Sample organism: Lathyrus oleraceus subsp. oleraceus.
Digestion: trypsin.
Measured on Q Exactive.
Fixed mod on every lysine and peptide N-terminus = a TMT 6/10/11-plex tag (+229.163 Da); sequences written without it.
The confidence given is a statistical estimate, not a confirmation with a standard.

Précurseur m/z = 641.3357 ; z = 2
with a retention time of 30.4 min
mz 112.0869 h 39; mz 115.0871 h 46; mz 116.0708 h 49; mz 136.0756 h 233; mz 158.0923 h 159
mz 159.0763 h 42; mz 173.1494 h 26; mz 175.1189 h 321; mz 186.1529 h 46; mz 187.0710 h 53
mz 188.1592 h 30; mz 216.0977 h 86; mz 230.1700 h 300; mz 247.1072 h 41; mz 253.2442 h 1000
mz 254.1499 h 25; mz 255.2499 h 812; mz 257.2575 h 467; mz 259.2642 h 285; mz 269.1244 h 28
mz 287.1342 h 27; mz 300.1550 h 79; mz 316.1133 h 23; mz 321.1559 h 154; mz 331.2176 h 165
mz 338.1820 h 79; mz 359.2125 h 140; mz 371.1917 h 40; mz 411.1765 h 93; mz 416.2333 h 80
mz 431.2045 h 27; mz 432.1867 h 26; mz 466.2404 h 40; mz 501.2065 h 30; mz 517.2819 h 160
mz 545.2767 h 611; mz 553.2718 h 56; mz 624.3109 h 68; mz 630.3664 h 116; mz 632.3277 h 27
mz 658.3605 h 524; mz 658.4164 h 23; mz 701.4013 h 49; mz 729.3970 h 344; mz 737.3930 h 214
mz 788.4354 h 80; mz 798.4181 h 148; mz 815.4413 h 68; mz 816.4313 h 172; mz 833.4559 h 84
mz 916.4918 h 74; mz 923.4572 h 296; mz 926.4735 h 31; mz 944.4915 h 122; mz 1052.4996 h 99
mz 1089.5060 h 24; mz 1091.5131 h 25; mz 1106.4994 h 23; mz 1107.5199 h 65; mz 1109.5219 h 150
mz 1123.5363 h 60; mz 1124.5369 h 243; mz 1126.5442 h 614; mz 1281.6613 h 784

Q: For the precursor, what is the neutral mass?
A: 1280.657 Da [(m/z − 1.00728) × 2].

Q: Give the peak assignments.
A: imm. R-NH3 112.0869; imm. Y 136.0756; y1-NH3 158.0923; y1 175.1189; whole tag 230.1700; ASQ-H2O internal 269.1244; ASQ internal 287.1342; GEL internal 300.1550; y2-NH3 321.1559; a1 331.2176; y2 338.1820; b1 359.2125; GELA internal 371.1917; b2 416.2333; y3 466.2404; a3 517.2819; b3 545.2767; y4 553.2718; y5 624.3109; a4 630.3664; parent-H2O++ 632.3277; b4 658.3605; a5 701.4013; b5 729.3970; y6 737.3930; a6 788.4354; b6-H2O 798.4181; b6 816.4313; a7 916.4918; y8 923.4572; b7-H2O 926.4735; b7 944.4915; parent 1281.6613

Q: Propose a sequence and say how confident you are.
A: EGELASQYR
Confidence: 0.99

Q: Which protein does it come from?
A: Formate dehydrogenase, mitochondrial (KIW84_011478, A0A9D5BF11, Pisum sativum), residues 368 to 376.

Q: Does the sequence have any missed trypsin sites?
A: No missed cleavages.

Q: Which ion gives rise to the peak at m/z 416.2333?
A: The peak at m/z 416.2333 is the ion b2, which here means the first 2 residues (EG), charge 1+.

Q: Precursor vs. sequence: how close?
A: Using the theoretical m/z of 641.3355, one obtains an error of +0.4 ppm.